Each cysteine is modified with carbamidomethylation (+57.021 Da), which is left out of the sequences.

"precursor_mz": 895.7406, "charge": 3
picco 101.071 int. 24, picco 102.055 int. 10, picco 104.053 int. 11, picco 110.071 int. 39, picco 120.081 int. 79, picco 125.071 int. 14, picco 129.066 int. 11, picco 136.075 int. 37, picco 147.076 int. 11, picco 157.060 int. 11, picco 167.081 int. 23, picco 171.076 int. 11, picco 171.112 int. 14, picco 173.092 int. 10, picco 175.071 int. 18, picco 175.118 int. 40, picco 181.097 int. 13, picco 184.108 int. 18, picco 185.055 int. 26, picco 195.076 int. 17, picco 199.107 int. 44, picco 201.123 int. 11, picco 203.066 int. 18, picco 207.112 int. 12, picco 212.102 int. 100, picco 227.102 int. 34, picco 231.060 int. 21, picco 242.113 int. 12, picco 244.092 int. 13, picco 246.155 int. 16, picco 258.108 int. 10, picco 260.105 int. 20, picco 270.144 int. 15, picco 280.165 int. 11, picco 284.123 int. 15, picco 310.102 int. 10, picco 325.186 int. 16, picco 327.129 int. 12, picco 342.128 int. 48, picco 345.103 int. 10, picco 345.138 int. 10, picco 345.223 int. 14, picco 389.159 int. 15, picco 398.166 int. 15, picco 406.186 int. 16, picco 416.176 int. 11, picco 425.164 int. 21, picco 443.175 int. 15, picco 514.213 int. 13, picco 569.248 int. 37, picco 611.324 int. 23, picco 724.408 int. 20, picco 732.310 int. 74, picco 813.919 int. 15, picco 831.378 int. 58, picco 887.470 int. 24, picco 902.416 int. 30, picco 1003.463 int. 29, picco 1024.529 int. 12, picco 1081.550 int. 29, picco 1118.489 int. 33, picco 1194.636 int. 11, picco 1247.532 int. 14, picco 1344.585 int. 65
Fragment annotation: 120.081 is imm. F | 732.310 is y_5 | 1344.585 is y_11 | 831.378 is y_6 | 342.128 is int(PED) | 199.107 is int(TP) | 175.118 is y_1 | 136.075 is imm. Y | 569.248 is y_4 | 227.102 is int(PE) | 1118.489 is y_9 | 902.416 is y_7 | 1003.463 is y_8 | 101.071 is imm. Q | 260.105 is int(MQ) | 175.071 is b_2 | 246.155 is y_2 | 406.186 is y_3 | 443.175 is int(TPED) | 389.159 is y_3-17 | 1247.532 is y_10 | 171.112 is int(AV) | 514.213 is int(PEDTA) | 244.092 is b_3-18 | 181.097 is int(TP-18) | 416.176 is b_5-18 | 147.076 is a_2 | 201.123 is int(LS) | 104.053 is imm. M | 157.060 is b_2-18 | 173.092 is int(TA) | 102.055 is imm. E | 345.138 is b_4-18
Ranked matches:
#1 SSSTAFMQLSSLTPEDTAVYYCAR [99%]
Mass error: -3.7 ppm
Measured neutral mass: 2684.200 Da

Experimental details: The sample originates from Rattus norvegicus. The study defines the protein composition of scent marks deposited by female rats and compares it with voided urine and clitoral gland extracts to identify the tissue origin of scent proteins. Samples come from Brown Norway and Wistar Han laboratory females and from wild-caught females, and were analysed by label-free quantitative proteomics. Conditions of this sample: method: nanoLC-MS/MS, data-dependent acquisition, label-free. Enzyme: trypsin.